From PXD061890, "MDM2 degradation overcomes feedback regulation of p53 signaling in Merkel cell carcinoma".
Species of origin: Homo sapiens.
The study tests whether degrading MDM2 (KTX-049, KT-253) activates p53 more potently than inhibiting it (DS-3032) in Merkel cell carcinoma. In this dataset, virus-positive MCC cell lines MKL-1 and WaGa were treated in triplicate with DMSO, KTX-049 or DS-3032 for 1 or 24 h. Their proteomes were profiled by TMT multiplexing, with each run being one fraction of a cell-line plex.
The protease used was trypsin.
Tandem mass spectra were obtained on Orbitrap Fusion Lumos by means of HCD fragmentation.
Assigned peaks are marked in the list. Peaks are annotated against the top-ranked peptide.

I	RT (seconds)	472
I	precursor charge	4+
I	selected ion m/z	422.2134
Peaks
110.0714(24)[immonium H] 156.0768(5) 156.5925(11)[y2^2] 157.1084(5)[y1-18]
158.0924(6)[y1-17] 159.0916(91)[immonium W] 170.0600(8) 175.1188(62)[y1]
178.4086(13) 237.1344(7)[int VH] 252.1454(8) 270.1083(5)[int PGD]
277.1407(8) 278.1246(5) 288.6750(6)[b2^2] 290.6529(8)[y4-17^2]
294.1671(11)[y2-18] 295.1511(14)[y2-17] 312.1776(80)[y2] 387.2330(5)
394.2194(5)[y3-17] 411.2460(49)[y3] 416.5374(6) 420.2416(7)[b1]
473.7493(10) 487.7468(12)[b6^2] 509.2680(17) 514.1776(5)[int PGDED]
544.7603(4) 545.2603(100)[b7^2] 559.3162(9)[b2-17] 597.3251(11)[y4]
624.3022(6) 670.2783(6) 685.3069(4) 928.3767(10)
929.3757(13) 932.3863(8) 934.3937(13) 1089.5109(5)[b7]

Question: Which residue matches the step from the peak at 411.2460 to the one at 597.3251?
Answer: The gap is 186.0791, which matches tryptophan (W), residue mass 186.0793.

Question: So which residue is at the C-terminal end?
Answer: R, arginine.

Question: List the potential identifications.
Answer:
  (+304.21)-DRPGDEDWVHR, probability 0.99

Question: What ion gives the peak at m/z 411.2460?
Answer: The ion at m/z 411.2460 is y3, corresponding to the last 3 residues (VHR), charge 1+.